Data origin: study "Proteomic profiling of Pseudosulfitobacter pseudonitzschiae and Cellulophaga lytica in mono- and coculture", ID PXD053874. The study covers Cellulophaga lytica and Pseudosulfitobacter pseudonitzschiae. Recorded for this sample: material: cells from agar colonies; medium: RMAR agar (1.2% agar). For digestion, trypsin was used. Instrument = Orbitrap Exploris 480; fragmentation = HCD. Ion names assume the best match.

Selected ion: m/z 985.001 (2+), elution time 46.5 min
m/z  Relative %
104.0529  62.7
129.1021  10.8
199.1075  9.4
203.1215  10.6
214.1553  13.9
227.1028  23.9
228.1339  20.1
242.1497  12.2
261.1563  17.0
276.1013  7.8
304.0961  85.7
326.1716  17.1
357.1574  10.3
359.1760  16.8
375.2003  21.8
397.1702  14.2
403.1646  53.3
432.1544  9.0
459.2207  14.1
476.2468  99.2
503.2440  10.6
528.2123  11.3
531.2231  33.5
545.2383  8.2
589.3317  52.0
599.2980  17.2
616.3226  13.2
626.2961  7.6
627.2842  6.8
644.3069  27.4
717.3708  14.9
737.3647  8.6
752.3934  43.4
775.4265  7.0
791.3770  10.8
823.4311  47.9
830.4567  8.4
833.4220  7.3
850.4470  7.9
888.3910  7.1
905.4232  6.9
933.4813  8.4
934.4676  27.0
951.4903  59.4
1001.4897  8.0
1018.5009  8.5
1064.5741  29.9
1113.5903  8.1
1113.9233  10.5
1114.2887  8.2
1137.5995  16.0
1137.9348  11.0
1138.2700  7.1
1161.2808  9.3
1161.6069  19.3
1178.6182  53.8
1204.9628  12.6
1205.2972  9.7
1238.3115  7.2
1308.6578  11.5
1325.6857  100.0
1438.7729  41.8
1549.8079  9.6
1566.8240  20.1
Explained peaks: 261.16 [y2], 375.20 [y3], 476.25 [y4], 589.33 [y5], 752.39 [y6], 823.43 [y7], 951.49 [y8], 1064.57 [y9], 1178.62 [y10], 1325.69 [y11], 1438.77 [y12], 1566.82 [y13], 304.10 [b3], 403.16 [b4], 531.22 [b5], 644.31 [b6], 791.38 [b7], 905.42 [b8], 1018.50 [b9], 129.10 [y1-H2O], 459.22 [y4-NH3], 933.48 [y8-H2O], 934.47 [y8-NH3], 1308.66 [y11-NH3], 1549.81 [y13-NH3], 626.30 [b6-H2O], 627.28 [b6-NH3], 888.39 [b8-NH3], 276.10 [a3], 214.16 [int. QI-CO], 228.13 [int. VQ], 242.15 [int. QI], 359.18 [int. MVQ], 104.05 [imm. M]
Putative IDs:
* GDMVQIFNIQAYITNNK, probability 99%
Molecular formula: C87H137N23O27S
Explained intensity: 76%
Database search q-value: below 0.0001
Residues the ladder does not order: G1-M3, N16-K17